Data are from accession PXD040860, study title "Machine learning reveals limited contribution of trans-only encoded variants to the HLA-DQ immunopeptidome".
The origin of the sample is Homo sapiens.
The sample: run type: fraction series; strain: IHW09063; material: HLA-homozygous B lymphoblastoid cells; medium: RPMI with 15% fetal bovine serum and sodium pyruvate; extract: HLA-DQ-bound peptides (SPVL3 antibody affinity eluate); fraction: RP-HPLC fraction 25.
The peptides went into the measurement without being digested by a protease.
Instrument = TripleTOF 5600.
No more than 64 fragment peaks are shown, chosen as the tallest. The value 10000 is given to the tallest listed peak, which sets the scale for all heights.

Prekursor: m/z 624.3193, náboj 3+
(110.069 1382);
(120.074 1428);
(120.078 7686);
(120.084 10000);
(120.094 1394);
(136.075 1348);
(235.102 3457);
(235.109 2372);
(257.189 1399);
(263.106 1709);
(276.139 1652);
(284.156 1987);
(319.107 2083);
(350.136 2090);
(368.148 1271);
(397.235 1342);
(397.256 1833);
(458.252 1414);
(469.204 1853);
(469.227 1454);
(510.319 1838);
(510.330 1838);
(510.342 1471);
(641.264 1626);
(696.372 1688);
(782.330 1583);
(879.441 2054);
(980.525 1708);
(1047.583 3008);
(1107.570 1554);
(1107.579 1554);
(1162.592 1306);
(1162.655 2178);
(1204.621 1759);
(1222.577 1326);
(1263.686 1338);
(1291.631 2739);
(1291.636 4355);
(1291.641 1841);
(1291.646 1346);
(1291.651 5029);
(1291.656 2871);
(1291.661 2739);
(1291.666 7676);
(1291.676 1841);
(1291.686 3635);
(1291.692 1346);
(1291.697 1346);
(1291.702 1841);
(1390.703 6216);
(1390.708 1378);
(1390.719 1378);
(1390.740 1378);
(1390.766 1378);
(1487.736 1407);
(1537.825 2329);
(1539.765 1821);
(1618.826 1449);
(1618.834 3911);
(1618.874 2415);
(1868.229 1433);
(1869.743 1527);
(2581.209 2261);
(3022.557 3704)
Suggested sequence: SPVLIIHGTEDEVIDFS (0.99)
Modified residues: none | Molecular formula: C84H131N19O29 | Calculated mass: 1869.9360 Da | Precursor error: +0.0 ppm | Share of listed intensity explained: 23% | Bonds covered: 9 of 16 | Neutral mass: 1869.936 Da
Annotated peaks:
imm F: 120.078
b12: 1291.651
b15: 1618.834
b10: 1047.583
y2-H2O: 235.109
y3-H2O: 350.136
b3: 284.156
b5: 510.330
imm H: 110.069
b13: 1390.719
b4: 397.235
b11: 1162.592
y3: 368.148